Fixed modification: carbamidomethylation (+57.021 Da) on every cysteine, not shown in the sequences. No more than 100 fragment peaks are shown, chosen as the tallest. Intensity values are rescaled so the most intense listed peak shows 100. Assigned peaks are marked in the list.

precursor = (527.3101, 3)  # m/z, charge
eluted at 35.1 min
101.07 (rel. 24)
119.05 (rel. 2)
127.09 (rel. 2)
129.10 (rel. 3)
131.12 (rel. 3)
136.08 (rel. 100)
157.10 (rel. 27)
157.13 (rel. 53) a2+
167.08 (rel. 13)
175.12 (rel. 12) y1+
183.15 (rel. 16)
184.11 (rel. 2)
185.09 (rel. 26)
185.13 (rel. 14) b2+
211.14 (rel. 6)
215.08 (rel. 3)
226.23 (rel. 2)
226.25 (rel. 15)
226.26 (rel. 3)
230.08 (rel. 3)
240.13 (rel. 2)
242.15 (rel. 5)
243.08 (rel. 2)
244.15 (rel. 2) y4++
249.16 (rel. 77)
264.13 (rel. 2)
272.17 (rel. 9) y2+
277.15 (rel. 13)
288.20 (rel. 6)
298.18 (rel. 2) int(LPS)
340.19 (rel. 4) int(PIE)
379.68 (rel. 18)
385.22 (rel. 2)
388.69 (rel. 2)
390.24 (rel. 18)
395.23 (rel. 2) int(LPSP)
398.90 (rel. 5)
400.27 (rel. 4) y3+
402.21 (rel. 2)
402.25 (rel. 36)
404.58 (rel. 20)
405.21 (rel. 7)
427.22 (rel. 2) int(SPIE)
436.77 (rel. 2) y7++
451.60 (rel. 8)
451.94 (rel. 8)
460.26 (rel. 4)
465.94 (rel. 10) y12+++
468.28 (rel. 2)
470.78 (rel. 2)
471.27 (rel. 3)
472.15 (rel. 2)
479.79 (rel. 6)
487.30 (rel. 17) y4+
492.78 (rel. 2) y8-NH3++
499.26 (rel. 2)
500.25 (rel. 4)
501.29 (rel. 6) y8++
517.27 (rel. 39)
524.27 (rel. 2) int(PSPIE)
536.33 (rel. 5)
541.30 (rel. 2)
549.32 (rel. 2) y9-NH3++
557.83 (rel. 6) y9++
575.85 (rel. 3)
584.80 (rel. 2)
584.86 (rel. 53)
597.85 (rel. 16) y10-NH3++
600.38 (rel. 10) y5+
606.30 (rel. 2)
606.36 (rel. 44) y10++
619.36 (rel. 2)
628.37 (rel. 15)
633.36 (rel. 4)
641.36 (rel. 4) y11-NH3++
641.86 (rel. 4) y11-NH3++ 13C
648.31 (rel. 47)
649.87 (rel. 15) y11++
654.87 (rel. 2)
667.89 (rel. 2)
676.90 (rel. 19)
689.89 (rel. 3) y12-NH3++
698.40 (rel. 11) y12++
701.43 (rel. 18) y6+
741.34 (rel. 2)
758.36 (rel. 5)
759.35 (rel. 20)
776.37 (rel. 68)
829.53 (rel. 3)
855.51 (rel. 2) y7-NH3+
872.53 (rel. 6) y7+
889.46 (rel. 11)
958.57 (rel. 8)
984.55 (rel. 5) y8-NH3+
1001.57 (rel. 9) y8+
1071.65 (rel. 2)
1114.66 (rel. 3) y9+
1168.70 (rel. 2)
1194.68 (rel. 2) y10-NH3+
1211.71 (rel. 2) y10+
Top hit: ALPSPIEK[Carbamyl]TISKPR
Estimated probability: 0.90
Modified residues: carbamylation on K8
Molecular formula: C70H122N20O21
Error: -0.6 ppm
Share of listed intensity explained: 27%
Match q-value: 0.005
Measured neutral mass: 1578.908 Da

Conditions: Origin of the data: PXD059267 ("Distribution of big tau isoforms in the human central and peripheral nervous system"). The origin of the sample is Homo sapiens. Proteins were proteolysed with trypsin. Setup: Orbitrap Exploris 480, HCD.